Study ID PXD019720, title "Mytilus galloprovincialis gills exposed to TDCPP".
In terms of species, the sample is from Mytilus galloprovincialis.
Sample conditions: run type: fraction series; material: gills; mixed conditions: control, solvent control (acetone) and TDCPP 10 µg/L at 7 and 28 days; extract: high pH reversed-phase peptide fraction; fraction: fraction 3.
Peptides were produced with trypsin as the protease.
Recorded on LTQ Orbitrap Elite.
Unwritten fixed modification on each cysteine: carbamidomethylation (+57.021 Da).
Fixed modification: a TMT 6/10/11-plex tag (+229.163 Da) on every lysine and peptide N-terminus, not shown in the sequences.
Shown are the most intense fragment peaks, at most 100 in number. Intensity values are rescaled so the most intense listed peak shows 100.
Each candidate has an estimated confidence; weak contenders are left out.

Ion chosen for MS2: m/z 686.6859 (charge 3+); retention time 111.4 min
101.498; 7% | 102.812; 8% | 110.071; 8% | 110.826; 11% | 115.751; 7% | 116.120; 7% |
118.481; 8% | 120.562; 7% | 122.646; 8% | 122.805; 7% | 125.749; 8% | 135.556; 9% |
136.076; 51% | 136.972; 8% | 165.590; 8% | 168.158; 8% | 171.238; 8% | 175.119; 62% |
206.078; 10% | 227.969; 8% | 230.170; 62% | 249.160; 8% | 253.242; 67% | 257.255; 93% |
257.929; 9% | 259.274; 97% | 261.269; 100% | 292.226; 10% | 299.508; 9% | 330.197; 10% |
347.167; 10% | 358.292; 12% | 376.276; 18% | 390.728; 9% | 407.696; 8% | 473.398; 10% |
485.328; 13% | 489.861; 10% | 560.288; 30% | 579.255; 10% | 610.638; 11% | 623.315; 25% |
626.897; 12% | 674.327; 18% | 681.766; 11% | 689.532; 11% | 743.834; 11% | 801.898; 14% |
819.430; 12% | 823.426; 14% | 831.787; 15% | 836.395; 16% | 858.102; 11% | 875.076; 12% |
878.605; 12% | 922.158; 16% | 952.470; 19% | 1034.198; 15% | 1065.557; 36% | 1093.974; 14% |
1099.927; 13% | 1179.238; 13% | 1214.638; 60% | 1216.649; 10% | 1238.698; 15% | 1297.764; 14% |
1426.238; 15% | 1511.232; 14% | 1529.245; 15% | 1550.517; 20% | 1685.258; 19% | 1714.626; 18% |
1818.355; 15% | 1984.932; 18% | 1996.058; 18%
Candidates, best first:
  SGADNYRLETVYLGDR - secure, 99%
Modified residues: only the fixed ones; Molecular formula: C86[13C]4H141N24[15N]O30; Calculated mass: 2057.0381 Da; Precursor mass error: -1.1 ppm; Intensity explained: 23%; Bonds covered: 8 of 15; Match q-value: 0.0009; Precursor neutral mass: 2057.036 Da; Order not shown by the fragments: S1-D4, Y6-R7, T10-V11, Y12-L13, G14-D15
Fragment annotation:
mz,ion
175.119,y(1)
347.167,y(3)
623.315,y(5)
823.426,y(7)
952.470,y(8)
1065.557,y(9)
560.288,b(4)
674.327,b(5)
136.076,Imm-Y
230.170,cleaved tag